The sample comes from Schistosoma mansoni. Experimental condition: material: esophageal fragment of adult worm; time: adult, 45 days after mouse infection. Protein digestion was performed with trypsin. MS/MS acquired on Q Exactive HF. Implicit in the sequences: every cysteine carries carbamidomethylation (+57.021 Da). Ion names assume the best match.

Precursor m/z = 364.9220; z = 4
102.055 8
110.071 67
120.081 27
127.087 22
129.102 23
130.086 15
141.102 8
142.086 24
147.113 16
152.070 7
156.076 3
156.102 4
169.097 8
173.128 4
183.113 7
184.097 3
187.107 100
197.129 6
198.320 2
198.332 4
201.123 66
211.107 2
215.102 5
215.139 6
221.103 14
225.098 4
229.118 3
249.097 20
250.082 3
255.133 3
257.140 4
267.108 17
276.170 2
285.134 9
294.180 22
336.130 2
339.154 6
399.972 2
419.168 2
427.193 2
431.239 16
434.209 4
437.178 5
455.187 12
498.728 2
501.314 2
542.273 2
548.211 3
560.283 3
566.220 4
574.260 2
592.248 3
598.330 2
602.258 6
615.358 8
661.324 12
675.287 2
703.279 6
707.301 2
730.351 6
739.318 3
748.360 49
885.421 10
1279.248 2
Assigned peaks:
  147.113 y1 +K
  294.180 y2 +F
  431.239 y3 +H
  560.283 y4 +E
  661.324 y5 +T
  748.360 y6 +S
  885.421 y7 +H
  215.102 b2 +DV
  129.102 y1-H2O
  130.086 y1-NH3
  276.170 y2-H2O
  542.273 y4-H2O
  730.351 y6-H2O
  434.209 y7-H2O^2
  498.728 y8-H2O^2
  187.107 a2
  201.123 internal-DL-CO
  225.098 internal-HS
  229.118 internal-DL
  249.097 internal-EH-H2O
  257.140 internal-HF-CO
  267.108 internal-EH
  285.134 internal-HF
  455.187 internal-EHST
  102.055 immonium E
  110.071 immonium H
  120.081 immonium F
Likeliest peptide: DVDLEHSTEHFK [0.99]
PTMs: none
Formula: C63H93N17O23
Calculated monoisotopic mass: 1455.6630 Da
Precursor error: -2.8 ppm
Matched intensity: 73%
Bonds covered: 8 of 11